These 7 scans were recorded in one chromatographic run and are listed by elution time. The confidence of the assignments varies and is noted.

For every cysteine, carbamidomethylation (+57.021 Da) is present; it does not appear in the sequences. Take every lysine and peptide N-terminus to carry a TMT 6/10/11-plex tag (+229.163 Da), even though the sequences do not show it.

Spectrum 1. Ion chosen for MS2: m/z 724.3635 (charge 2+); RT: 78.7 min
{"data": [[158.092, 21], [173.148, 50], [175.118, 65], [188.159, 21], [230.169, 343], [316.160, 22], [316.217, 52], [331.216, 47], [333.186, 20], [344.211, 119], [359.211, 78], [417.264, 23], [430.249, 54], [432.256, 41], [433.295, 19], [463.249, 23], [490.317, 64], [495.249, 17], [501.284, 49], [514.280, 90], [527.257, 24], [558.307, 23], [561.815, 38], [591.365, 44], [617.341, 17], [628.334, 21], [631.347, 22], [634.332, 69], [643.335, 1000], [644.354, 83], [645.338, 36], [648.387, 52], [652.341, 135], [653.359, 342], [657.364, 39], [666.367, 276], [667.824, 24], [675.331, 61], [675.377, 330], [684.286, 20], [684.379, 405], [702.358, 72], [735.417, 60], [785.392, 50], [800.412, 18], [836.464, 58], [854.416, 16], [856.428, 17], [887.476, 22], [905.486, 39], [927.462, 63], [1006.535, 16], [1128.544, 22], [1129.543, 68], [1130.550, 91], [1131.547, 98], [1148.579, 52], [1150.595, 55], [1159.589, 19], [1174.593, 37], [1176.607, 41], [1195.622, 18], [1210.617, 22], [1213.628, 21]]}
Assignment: NTS(ph)TSGTGGK
Probability correct: 0.75
Other contenders: NT(ph)STSGTGGK, probability 0.25
Organism: Chlamydomonas reinhardtii
Ion assignments for the first candidate: 433.295 y2 | 490.317 y3 | 591.365 y4 | 648.387 y5 | 735.417 y6 | 836.464 y7 | 344.211 b1 | 905.486 y8-98 | 1006.535 y9-98 | 514.280 b3-98 | 702.358 b5-98 | 316.217 a1 | 417.264 a2 | 675.377 prec-98^2 | 230.169 cleaved tag

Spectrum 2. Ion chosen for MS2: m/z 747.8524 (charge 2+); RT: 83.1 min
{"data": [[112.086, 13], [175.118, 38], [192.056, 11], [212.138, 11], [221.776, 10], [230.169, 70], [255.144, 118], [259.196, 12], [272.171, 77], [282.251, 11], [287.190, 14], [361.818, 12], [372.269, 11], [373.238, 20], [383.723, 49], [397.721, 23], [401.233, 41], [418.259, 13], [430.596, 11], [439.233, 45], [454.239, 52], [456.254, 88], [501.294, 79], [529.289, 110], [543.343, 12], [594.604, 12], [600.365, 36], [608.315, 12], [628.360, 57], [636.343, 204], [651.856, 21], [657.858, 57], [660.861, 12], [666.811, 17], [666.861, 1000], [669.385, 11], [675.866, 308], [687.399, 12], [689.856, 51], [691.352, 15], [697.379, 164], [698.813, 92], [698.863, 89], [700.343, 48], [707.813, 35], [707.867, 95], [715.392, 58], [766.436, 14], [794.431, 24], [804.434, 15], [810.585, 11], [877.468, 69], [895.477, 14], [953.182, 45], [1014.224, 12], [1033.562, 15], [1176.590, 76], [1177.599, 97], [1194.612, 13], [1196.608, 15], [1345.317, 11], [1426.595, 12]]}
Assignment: GNQVS(ph)PM(ox)PSPR
Probability correct: 0.99
Other contenders: none close
Formula: C56[13C]4H101N17[15N]O22PS
Calculated monoisotopic mass: 1493.6901 Da
Organism: Chlamydomonas reinhardtii
Ion assignments: 175.118 y1 | 272.171 y2 | 456.254 y4 | 700.343 y6 | 287.190 b1 | 401.233 b2 | 529.289 b3 | 628.360 b4 | 255.144 y2-17 | 636.343 y6-64 | 697.379 b5-98 | 794.431 b6-98 | 259.196 a1 | 373.238 a2 | 501.294 a3 | 600.365 a4 | 698.863 prec-98^2 | 112.086 immonium R-17 | 230.169 cleaved tag

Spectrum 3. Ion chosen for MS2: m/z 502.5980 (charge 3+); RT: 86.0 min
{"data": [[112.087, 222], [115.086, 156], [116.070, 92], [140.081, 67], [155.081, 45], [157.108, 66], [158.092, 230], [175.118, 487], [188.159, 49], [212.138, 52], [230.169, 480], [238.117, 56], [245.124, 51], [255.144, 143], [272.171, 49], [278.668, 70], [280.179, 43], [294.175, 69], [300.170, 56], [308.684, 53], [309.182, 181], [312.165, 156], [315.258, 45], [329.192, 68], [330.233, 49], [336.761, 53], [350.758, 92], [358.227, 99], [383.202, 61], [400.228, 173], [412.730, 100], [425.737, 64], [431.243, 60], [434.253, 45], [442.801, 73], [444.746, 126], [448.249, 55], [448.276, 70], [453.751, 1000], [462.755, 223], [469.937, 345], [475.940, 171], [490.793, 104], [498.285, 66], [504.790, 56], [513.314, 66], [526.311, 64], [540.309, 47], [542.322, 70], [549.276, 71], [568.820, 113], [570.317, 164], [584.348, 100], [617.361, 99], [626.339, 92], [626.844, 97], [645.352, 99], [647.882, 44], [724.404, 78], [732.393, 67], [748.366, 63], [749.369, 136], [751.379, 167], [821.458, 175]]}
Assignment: GGSRPGT(ph)AIAGPR
Probability correct: 0.99
Other contenders: none close
Formula: C57[13C]4H106N20[15N]O21P
Calculated monoisotopic mass: 1504.7714 Da
Organism: Chlamydomonas reinhardtii
Ion assignments: 175.118 y1 | 272.171 y2 | 329.192 y3 | 400.228 y4 | 513.314 y5 | 584.348 y6 | 431.243 b3 | 294.175 b4^2 | 157.108 y1-18 | 158.092 y1-17 | 255.144 y2-17 | 312.165 y3-17 | 383.202 y4-17 | 821.458 y9-98 | 570.317 b4-17 | 412.730 b7-98^2 | 448.249 b8-98^2 | 504.790 b9-98^2 | 540.309 b10-98^2 | 568.820 b11-98^2 | 469.937 prec-98^3 | 112.087 immonium R-17 | 230.169 cleaved tag

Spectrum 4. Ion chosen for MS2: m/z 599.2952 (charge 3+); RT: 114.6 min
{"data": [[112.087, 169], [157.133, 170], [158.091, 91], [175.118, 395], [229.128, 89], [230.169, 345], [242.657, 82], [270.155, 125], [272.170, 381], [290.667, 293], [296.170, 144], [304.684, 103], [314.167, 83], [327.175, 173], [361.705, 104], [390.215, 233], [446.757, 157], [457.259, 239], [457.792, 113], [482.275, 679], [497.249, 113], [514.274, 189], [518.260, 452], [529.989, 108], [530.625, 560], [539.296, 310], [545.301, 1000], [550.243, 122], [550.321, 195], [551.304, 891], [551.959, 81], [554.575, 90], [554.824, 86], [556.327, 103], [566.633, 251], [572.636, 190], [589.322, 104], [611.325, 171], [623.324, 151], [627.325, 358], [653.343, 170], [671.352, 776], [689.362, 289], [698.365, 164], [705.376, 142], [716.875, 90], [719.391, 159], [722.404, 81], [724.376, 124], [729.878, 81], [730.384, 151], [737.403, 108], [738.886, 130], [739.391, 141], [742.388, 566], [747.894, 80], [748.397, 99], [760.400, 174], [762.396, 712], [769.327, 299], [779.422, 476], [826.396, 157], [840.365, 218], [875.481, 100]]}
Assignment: GTS(ph)VDAIGGGPM(ox)RPR
Probability correct: 0.50
Other contenders: GT(ph)SVDAIGGGPM(ox)RPR, probability 0.40
Organism: Chlamydomonas reinhardtii
Ion assignments for the first candidate: 175.118 y1 | 272.170 y2 | 514.274 y10^2 | 769.327 b5 | 840.365 b6 | 158.091 y1-17 | 722.404 y7-64 | 779.422 y8-64 | 826.396 y8-17 | 482.275 y10-64^2 | 457.259 b3-98 | 556.327 b4-98 | 671.352 b5-98 | 742.388 b6-98 | 762.396 b14-98^2 | 566.633 prec-98^3 | 112.087 immonium R-17 | 230.169 cleaved tag

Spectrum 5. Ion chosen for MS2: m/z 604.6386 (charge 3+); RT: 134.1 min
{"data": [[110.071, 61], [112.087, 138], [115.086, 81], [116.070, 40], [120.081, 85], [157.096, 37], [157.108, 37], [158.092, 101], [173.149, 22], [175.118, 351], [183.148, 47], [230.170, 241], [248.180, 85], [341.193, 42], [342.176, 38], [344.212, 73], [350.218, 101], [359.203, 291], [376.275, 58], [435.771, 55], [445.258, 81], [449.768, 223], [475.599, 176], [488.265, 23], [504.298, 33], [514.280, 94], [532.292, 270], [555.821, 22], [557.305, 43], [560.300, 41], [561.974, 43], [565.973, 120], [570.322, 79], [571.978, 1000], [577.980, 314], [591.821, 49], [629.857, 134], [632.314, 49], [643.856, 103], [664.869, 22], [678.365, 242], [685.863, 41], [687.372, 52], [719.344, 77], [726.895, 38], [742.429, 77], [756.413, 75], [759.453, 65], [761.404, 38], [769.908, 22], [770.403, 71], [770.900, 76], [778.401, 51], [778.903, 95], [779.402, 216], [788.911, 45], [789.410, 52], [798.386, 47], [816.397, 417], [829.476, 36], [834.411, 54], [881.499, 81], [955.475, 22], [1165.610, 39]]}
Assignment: NTSPLRPSGFS(ph)PSR
Probability correct: 0.99
Other contenders: none close
Formula: C72[13C]4H124N22[15N]O26P
Calculated monoisotopic mass: 1810.8930 Da
Organism: Chlamydomonas reinhardtii
Ion assignments: 175.118 y1 | 359.203 y3 | 344.212 b1 | 445.258 b2 | 532.292 b3 | 742.429 b5 | 449.768 b6^2 | 570.322 b9^2 | 643.856 b10^2 | 157.108 y1-18 | 158.092 y1-17 | 341.193 y3-18 | 342.176 y3-17 | 632.314 y6-98 | 719.344 y7-98 | 816.397 y8-98 | 591.821 y11-98^2 | 685.863 y13-98^2 | 514.280 b3-18 | 881.499 b6-17 | 678.365 b11-98^2 | 726.895 b12-98^2 | 770.403 b13-98^2 | 504.298 a3 | 571.978 prec-98^3 | 112.087 immonium R-17 | 120.081 immonium F | 230.170 cleaved tag | 770.900 b13-98^2 isotope

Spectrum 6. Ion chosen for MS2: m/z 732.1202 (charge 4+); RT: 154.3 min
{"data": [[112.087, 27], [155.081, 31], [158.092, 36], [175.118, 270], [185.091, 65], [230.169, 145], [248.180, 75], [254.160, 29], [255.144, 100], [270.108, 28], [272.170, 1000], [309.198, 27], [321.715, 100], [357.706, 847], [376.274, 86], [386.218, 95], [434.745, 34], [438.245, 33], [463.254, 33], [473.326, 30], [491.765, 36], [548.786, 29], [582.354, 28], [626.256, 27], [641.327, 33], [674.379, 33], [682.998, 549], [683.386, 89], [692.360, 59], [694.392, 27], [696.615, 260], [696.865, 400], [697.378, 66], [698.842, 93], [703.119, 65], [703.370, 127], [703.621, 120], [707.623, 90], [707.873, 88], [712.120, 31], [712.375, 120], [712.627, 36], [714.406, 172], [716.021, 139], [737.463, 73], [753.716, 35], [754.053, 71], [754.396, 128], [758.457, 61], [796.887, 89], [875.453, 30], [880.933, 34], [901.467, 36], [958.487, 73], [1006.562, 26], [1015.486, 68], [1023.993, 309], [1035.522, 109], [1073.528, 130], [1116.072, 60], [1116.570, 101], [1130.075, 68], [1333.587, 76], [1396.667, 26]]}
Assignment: RVGGDGPGGGGGGADRGPAGPDVLLTT(ph)PR
Probability correct: 0.85
Other contenders: RVGGDGPGGGGGGADRGPAGPDVLLT(ph)TPR, probability 0.05
Formula: C116[13C]4H199N39[15N]O43P
Calculated monoisotopic mass: 2924.4457 Da
Organism: Chlamydomonas reinhardtii
Ion assignments for the first candidate: 175.118 y1 | 272.170 y2 | 714.406 b5 | 357.706 b5^2 | 386.218 b6^2 | 434.745 b7^2 | 463.254 b8^2 | 491.765 b9^2 | 548.786 b11^2 | 641.327 b14^2 | 1396.667 b15 | 698.842 b15^2 | 1023.993 b22^2 | 682.998 b22^3 | 1073.528 b23^2 | 716.021 b23^3 | 1130.075 b24^2 | 753.716 b24^3 | 158.092 y1-17 | 254.160 y2-18 | 255.144 y2-17 | 582.354 b4-17 | 697.378 b5-17 | 754.396 b6-17 | 796.887 b17-17^2 | 880.933 b19-17^2 | 1015.486 b22-17^2 | 707.623 prec-98^4 | 155.081 internal GP | 270.108 internal DGP | 112.087 immonium R-17 | 230.169 cleaved tag | 707.873 prec-98^4 isotope | 754.053 b24^3 isotope

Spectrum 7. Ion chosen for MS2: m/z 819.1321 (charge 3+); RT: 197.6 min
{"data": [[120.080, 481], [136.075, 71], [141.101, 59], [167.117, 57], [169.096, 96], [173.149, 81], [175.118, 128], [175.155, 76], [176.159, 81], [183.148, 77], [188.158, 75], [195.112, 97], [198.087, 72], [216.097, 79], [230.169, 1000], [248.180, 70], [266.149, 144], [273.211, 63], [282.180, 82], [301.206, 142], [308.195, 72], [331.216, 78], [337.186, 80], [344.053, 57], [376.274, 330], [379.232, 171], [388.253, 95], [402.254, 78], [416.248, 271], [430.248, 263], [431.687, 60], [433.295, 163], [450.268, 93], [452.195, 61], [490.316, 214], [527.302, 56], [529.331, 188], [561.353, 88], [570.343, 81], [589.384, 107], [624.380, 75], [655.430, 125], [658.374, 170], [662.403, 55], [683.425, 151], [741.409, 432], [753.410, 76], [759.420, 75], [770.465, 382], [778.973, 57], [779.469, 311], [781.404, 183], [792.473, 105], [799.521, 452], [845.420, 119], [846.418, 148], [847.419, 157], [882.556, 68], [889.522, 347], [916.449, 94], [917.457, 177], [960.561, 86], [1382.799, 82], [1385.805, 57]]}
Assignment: SLT(ph)GLPPAAPPLAAPPAPAPLAR
Probability correct: 0.70
Other contenders: S(ph)LTGLPPAAPPLAAPPAPAPLAR, probability 0.15
Organism: Chlamydomonas reinhardtii
Ion assignments for the first candidate: 175.118 y1 | 624.380 y6 | 792.473 y8 | 889.522 y9 | 960.561 y10 | 781.404 b5 | 570.343 b4-98 | 683.425 b5-98 | 753.410 a5 | 230.169 cleaved tag

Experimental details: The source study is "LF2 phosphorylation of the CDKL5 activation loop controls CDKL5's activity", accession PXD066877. Taxonomy: Chlamydomonas reinhardtii. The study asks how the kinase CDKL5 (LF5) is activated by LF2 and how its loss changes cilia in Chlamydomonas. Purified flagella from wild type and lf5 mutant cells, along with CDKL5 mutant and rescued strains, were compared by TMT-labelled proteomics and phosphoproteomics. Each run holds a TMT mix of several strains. Experimental condition: method: TMT 6-plex, Q Exactive Plus. The proteins had been digested by trypsin. Which fragmentation method? HCD.